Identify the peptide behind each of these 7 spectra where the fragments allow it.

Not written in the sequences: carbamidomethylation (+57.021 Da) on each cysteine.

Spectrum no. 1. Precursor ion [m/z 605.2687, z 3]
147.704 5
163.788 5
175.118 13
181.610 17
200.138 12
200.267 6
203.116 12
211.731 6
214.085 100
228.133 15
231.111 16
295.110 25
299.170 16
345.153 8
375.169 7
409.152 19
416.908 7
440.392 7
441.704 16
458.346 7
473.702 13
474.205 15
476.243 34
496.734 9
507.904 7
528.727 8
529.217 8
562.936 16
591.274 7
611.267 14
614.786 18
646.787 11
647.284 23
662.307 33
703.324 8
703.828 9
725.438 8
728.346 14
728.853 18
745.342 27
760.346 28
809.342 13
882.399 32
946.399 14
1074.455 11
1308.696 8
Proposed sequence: FM[Oxidation]NLAFQHM[Oxidation]ADTAER 0.99
Mods: oxidation on M2 and oxidation on M9
Precursor neutral mass: 1812.784 Da
Order not fixed by the main ion series: F1-M2, T12-E14
Peak annotations:
147.704 5 n/a
163.788 5 n/a
175.118 13 y1
181.610 17 n/a
200.138 12 n/a
200.267 6 n/a
203.116 12 n/a
211.731 6 n/a
214.085 100 n/a
228.133 15 n/a
231.111 16 b2-CH4SO
295.110 25 b2
299.170 16 internal-NLA
345.153 8 b3-CH4SO
375.169 7 internal-M[Oxidation]NL
409.152 19 b3
416.908 7 n/a
440.392 7 n/a
441.704 16 y8-CH4SO++
458.346 7 n/a
473.702 13 y8++
474.205 15 y8++ isotope
476.243 34 y4
496.734 9 n/a
507.904 7 n/a
528.727 8 y9-H2O++
529.217 8 y9-NH3++
562.936 16 n/a
591.274 7 y5
611.267 14 y10++
614.786 18 y11-CH4SO++
646.787 11 y11++
647.284 23 n/a
662.307 33 y6
703.324 8 y12++
703.828 9 y12++ isotope
725.438 8 n/a
728.346 14 y13-CH4SO++
728.853 18 y13-CH4SO++ isotope
745.342 27 y7-CH4SO
760.346 28 y13++
809.342 13 y7
882.399 32 y8-CH4SO
946.399 14 y8
1074.455 11 y9
1308.696 8 n/a

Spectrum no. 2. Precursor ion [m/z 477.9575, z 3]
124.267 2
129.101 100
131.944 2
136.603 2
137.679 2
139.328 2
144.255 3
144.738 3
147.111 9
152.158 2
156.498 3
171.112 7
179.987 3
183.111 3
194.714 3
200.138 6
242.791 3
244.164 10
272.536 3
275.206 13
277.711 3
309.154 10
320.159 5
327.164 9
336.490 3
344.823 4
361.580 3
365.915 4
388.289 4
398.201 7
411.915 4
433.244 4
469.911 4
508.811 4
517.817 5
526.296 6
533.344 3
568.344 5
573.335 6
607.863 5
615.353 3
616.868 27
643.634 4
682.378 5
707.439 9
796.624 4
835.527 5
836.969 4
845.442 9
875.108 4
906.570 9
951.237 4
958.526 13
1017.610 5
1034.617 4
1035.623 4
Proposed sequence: AKPTQAKGVYIKK 0.99
Mods: none
Precursor neutral mass: 1430.851 Da
Order not fixed by the main ion series: A1-K2, G8-Y10
Peak annotations:
124.267 2 n/a
129.101 100 y1-H2O
131.944 2 n/a
136.603 2 n/a
137.679 2 n/a
139.328 2 n/a
144.255 3 n/a
144.738 3 n/a
147.111 9 y1
152.158 2 n/a
156.498 3 n/a
171.112 7 n/a
179.987 3 n/a
183.111 3 b2-NH3
194.714 3 n/a
200.138 6 b2
242.791 3 n/a
244.164 10 n/a
272.536 3 n/a
275.206 13 y2
277.711 3 n/a
309.154 10 internal-PTQ-H2O
320.159 5 internal-GVY
327.164 9 internal-PTQ
336.490 3 n/a
344.823 4 n/a
361.580 3 n/a
365.915 4 n/a
388.289 4 y3
398.201 7 internal-PTQA
411.915 4 n/a
433.244 4 internal-GVYI
469.911 4 n/a
508.811 4 n/a
517.817 5 y9++
526.296 6 b5
533.344 3 y4-H2O
568.344 5 y10++
573.335 6 n/a
607.863 5 y11-H2O++
615.353 3 n/a
616.868 27 y11++
643.634 4 n/a
682.378 5 n/a
707.439 9 y6
796.624 4 n/a
835.527 5 y7
836.969 4 n/a
845.442 9 n/a
875.108 4 n/a
906.570 9 y8
951.237 4 n/a
958.526 13 n/a
1017.610 5 y9-NH3
1034.617 4 y9
1035.623 4 y9 isotope

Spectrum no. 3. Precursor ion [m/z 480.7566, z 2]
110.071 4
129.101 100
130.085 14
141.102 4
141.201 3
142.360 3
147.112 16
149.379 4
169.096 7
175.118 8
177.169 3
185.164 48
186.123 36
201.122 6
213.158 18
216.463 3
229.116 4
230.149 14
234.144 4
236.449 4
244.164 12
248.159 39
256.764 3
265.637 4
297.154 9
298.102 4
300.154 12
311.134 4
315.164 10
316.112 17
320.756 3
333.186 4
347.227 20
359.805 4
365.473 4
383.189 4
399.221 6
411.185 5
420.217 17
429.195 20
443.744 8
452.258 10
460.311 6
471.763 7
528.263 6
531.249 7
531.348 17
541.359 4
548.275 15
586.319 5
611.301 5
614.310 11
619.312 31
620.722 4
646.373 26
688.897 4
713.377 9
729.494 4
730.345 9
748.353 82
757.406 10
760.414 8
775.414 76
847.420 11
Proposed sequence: LVEAQSTGR 0.99
Mods: none
Precursor neutral mass: 959.499 Da
Order not fixed by the main ion series: T7-G8
Peak annotations:
110.071 4 n/a
129.101 100 n/a
130.085 14 n/a
141.102 4 n/a
141.201 3 n/a
142.360 3 n/a
147.112 16 n/a
149.379 4 n/a
169.096 7 n/a
175.118 8 y1
177.169 3 n/a
185.164 48 a2
186.123 36 n/a
201.122 6 n/a
213.158 18 b2
216.463 3 n/a
229.116 4 n/a
230.149 14 n/a
234.144 4 n/a
236.449 4 n/a
244.164 12 n/a
248.159 39 n/a
256.764 3 n/a
265.637 4 y5-H2O++
297.154 9 n/a
298.102 4 n/a
300.154 12 internal-VEA
311.134 4 n/a
315.164 10 n/a
316.112 17 n/a
320.756 3 n/a
333.186 4 y3
347.227 20 n/a
359.805 4 n/a
365.473 4 n/a
383.189 4 n/a
399.221 6 n/a
411.185 5 n/a
420.217 17 y4
429.195 20 n/a
443.744 8 n/a
452.258 10 n/a
460.311 6 n/a
471.763 7 n/a
528.263 6 n/a
531.249 7 y5-NH3
531.348 17 n/a
541.359 4 n/a
548.275 15 y5
586.319 5 n/a
611.301 5 b6-NH3
614.310 11 n/a
619.312 31 y6
620.722 4 n/a
646.373 26 n/a
688.897 4 n/a
713.377 9 n/a
729.494 4 n/a
730.345 9 y7-H2O
748.353 82 y7
757.406 10 n/a
760.414 8 n/a
775.414 76 n/a
847.420 11 y8

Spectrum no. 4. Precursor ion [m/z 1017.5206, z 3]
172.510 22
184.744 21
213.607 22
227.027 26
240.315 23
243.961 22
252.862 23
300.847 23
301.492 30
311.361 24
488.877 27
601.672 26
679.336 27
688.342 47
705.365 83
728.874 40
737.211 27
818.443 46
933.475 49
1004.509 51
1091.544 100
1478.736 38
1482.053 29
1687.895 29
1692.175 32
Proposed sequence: KFNQLATEIDNTVVLCISADLPFAQSR 0.60
Precursor neutral mass: 3049.540 Da
Peak annotations:
172.510 22 n/a
184.744 21 n/a
213.607 22 n/a
227.027 26 n/a
240.315 23 n/a
243.961 22 n/a
252.862 23 n/a
300.847 23 n/a
301.492 30 n/a
311.361 24 n/a
488.877 27 n/a
601.672 26 n/a
679.336 27 b12-H2O++
688.342 47 b12++
705.365 83 y6
728.874 40 b13-H2O++
737.211 27 n/a
818.443 46 y7
933.475 49 y8
1004.509 51 y9
1091.544 100 y10
1478.736 38 n/a
1482.053 29 n/a
1687.895 29 n/a
1692.175 32 n/a

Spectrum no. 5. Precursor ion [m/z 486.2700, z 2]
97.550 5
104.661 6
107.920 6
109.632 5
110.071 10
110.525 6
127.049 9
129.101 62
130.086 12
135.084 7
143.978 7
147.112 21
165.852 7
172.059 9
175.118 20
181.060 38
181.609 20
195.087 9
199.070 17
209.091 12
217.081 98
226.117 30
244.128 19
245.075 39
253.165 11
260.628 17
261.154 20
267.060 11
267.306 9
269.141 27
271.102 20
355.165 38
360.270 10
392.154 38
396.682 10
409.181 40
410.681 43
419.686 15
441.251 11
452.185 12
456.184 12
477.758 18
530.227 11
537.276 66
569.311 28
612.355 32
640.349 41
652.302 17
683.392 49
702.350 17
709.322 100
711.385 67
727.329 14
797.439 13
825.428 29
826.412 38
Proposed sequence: IRNGQAANK 0.90
Mods: none
Precursor neutral mass: 970.525 Da
Order not fixed by the main ion series: I1-R2, N3-G4
Peak annotations:
97.550 5 n/a
104.661 6 n/a
107.920 6 n/a
109.632 5 n/a
110.071 10 n/a
110.525 6 n/a
127.049 9 n/a
129.101 62 y1-H2O
130.086 12 y1-NH3
135.084 7 n/a
143.978 7 n/a
147.112 21 y1
165.852 7 n/a
172.059 9 n/a
175.118 20 n/a
181.060 38 n/a
181.609 20 n/a
195.087 9 n/a
199.070 17 n/a
209.091 12 n/a
217.081 98 n/a
226.117 30 n/a
244.128 19 y2-NH3
245.075 39 n/a
253.165 11 b2-NH3
260.628 17 n/a
261.154 20 y2
267.060 11 n/a
267.306 9 n/a
269.141 27 n/a
271.102 20 n/a
355.165 38 n/a
360.270 10 n/a
392.154 38 n/a
396.682 10 n/a
409.181 40 n/a
410.681 43 n/a
419.686 15 n/a
441.251 11 b4
452.185 12 n/a
456.184 12 n/a
477.758 18 prec-NH3++
530.227 11 n/a
537.276 66 n/a
569.311 28 b5
612.355 32 a6
640.349 41 b6
652.302 17 n/a
683.392 49 a7
702.350 17 y7
709.322 100 n/a
711.385 67 b7
727.329 14 n/a
797.439 13 n/a
825.428 29 b8
826.412 38 n/a

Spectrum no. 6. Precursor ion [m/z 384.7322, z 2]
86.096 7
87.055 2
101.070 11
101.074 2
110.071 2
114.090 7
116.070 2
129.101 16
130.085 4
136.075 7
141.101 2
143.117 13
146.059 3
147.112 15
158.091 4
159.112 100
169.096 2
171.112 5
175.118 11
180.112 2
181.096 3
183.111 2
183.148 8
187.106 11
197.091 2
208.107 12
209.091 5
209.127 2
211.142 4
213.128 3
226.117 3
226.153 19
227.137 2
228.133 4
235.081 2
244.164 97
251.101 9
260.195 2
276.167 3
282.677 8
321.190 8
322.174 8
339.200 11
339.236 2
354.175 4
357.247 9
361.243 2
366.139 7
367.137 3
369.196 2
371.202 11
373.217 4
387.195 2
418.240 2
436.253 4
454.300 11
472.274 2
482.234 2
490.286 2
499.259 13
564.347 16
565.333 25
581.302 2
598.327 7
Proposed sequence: SVQPLPK 0.90
Mods: none
Precursor neutral mass: 767.450 Da
Order not fixed by the main ion series: S1-V2
Peak annotations:
86.096 7 imm. L/I
87.055 2 n/a
101.070 11 imm. Q
101.074 2 n/a
110.071 2 n/a
114.090 7 n/a
116.070 2 n/a
129.101 16 y1-H2O
130.085 4 y1-NH3
136.075 7 n/a
141.101 2 n/a
143.117 13 n/a
146.059 3 n/a
147.112 15 y1
158.091 4 n/a
159.112 100 a2
169.096 2 b2-H2O
171.112 5 n/a
175.118 11 n/a
180.112 2 n/a
181.096 3 n/a
183.111 2 n/a
183.148 8 internal-PL-CO
187.106 11 b2
197.091 2 n/a
208.107 12 n/a
209.091 5 n/a
209.127 2 n/a
211.142 4 internal-PL
213.128 3 n/a
226.117 3 internal-QP
226.153 19 y2-H2O
227.137 2 y2-NH3
228.133 4 internal-VQ
235.081 2 n/a
244.164 97 y2
251.101 9 n/a
260.195 2 n/a
276.167 3 n/a
282.677 8 n/a
321.190 8 n/a
322.174 8 n/a
339.200 11 internal-QPL
339.236 2 y3-H2O
354.175 4 n/a
357.247 9 y3
361.243 2 n/a
366.139 7 n/a
367.137 3 n/a
369.196 2 n/a
371.202 11 n/a
373.217 4 n/a
387.195 2 n/a
418.240 2 n/a
436.253 4 internal-QPLP
454.300 11 y4
472.274 2 n/a
482.234 2 n/a
490.286 2 n/a
499.259 13 n/a
564.347 16 n/a
565.333 25 y5-NH3
581.302 2 n/a
598.327 7 n/a

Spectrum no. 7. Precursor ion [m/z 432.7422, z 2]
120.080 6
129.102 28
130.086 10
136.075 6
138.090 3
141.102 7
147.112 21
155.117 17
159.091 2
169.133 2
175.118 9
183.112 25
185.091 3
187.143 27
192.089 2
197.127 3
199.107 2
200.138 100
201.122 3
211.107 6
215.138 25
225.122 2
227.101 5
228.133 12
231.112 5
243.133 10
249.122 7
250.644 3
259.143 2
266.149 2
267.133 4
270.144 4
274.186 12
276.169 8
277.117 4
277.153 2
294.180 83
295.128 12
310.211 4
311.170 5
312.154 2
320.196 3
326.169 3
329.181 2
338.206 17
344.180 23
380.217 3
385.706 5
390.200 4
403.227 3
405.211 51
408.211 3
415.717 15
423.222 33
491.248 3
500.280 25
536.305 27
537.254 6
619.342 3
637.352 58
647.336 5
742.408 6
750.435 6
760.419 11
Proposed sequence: NLTIEFK 0.95
Mods: none
Precursor neutral mass: 863.470 Da
Order not fixed by the main ion series: none
Peak annotations:
120.080 6 imm. F
129.102 28 y1-H2O
130.086 10 y1-NH3
136.075 6 n/a
138.090 3 n/a
141.102 7 n/a
147.112 21 y1
155.117 17 n/a
159.091 2 n/a
169.133 2 n/a
175.118 9 n/a
183.112 25 n/a
185.091 3 n/a
187.143 27 internal-LT-CO
192.089 2 n/a
197.127 3 internal-LT-H2O
199.107 2 n/a
200.138 100 a2
201.122 3 n/a
211.107 6 b2-NH3
215.138 25 internal-LT
225.122 2 internal-IE-H2O
227.101 5 n/a
228.133 12 b2
231.112 5 n/a
243.133 10 internal-IE
249.122 7 internal-EF-CO
250.644 3 n/a
259.143 2 n/a
266.149 2 n/a
267.133 4 n/a
270.144 4 n/a
274.186 12 n/a
276.169 8 y2-H2O
277.117 4 internal-EF
277.153 2 y2-NH3
294.180 83 y2
295.128 12 n/a
310.211 4 n/a
311.170 5 b3-H2O
312.154 2 b3-NH3
320.196 3 n/a
326.169 3 internal-TIE-H2O
329.181 2 b3
338.206 17 n/a
344.180 23 internal-TIE
380.217 3 n/a
385.706 5 n/a
390.200 4 internal-IEF
403.227 3 n/a
405.211 51 y3-H2O
408.211 3 n/a
415.717 15 n/a
423.222 33 y3
491.248 3 internal-TIEF
500.280 25 n/a
536.305 27 y4
537.254 6 n/a
619.342 3 y5-H2O
637.352 58 y5
647.336 5 n/a
742.408 6 n/a
750.435 6 y6
760.419 11 n/a

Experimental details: The protein sample was treated with trypsin for digestion. For these measurements the instrument was Orbitrap Fusion Lumos and fragmentation was done by HCD.